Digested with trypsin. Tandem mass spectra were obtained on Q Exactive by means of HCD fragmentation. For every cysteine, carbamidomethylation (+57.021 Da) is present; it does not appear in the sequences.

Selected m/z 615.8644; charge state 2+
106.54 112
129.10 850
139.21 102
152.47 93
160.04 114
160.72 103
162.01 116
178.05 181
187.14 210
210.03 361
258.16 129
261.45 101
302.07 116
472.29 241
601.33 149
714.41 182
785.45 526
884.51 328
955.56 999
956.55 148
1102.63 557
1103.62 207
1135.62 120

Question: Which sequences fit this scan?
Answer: {"KFAVALESIPR": "99%"}

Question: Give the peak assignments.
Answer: 258.16 is b2-H2O | 472.29 is y4 | 601.33 is y5 | 714.41 is y6 | 785.45 is y7 | 884.51 is y8 | 955.56 is y9 | 1102.63 is y10

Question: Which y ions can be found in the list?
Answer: y4, y5, y6, y7, y8, y9 and y10.

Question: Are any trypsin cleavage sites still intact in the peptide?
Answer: 1: after K1.